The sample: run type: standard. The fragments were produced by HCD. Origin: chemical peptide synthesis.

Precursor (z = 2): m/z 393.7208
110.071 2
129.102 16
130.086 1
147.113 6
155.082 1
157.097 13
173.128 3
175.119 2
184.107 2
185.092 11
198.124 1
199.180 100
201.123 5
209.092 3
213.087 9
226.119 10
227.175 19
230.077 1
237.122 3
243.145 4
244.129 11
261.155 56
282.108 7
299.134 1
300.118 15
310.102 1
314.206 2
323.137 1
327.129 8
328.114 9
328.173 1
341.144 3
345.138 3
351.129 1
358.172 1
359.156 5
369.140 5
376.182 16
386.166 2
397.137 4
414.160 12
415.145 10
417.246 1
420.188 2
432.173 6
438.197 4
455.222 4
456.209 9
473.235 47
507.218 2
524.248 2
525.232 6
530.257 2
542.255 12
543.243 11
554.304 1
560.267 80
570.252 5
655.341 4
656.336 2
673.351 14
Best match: IISPDNK
Probability correct: 99%
Mods: none
Chemical formula: C34H59N9O12
Monoisotopic mass: 785.4283 Da
Precursor neutral mass: 785.427 Da
Order not fixed by the main ion series: none
Annotation: y1-H2O (129.10); y1-NH3 (130.09); y1 (147.11); int SP-CO (157.10); int IS-CO (173.13); int SP (185.09); a2 (199.18); int IS (201.12); int PD (213.09); b2 (227.18); int DN (230.08); y4²⁺ (237.12); y2-H2O (243.15); y2-NH3 (244.13); y2 (261.16); int SPD-H2O (282.11); int SPD (300.12); b3 (314.21); int PDN (327.13); y6-H2O²⁺ (328.17); y3-H2O (358.17); y3-NH3 (359.16); y3 (376.18); int SPDN (414.16); y4-H2O (455.22); y4-NH3 (456.21); y4 (473.24); y5-H2O (542.26); y5-NH3 (543.24); y5 (560.27); y6-H2O (655.34); y6 (673.35)